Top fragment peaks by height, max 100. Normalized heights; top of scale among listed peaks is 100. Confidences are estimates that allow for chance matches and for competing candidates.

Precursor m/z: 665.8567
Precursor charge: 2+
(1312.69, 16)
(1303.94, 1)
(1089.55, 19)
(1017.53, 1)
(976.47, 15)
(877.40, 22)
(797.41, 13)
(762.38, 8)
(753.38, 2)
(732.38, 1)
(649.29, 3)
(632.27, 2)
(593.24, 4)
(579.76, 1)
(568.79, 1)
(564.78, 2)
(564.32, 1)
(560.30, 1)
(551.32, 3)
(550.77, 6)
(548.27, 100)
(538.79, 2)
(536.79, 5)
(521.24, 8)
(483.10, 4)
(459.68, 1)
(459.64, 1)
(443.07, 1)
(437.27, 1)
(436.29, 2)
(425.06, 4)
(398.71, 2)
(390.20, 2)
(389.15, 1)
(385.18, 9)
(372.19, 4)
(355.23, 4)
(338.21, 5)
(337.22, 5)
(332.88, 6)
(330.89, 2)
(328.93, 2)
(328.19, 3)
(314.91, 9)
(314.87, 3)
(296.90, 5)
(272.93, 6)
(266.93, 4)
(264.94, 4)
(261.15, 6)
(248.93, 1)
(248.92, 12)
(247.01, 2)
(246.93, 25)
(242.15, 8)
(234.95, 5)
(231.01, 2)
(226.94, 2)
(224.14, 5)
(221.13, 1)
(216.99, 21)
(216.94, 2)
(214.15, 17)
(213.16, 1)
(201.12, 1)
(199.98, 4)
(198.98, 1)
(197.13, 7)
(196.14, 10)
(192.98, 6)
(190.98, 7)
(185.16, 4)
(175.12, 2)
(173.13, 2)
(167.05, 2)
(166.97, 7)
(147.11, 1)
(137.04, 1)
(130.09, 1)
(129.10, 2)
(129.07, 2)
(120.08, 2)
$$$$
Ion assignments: y1 +K 147.11; y2 +N 261.15; y3 +E 390.20; y4 +M 521.24; y5 +Q 649.29; y6 +L 762.38; y7 +D 877.40; y8 +V 976.47; y9 +L 1089.55; b2 +QI 242.15; b3 +L 355.23; y1-H2O 129.10; y1-NH3 130.09; y3-H2O 372.19; y5-NH3 632.27; b2-H2O 224.14; b3-H2O 337.22; b3-NH3 338.21; b4-H2O 436.29; b4-NH3 437.27; b5-H2O 551.32; a2 214.15; int. LVD 328.19; int. QME 389.15
Peptide candidates:
1. QILVDLQMENK | near certain
Modified residues: none
Molecular formula: C57H99N15O19S
Mass error: +2.0 ppm
Intensity explained: 29%
Cleavages seen: 9 of 10
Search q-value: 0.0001
Neutral mass: 1329.699 Da

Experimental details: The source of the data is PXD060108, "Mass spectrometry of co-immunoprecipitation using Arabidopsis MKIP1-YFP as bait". The sample was prepared from Arabidopsis thaliana. The sample: strain: Col-0; extract: anti-YFP co-immunoprecipitate. Protease used: trypsin. These spectra were measured on Q Exactive. Fragment m/z values are singly charged equivalents where a charge could be assigned, and as recorded otherwise.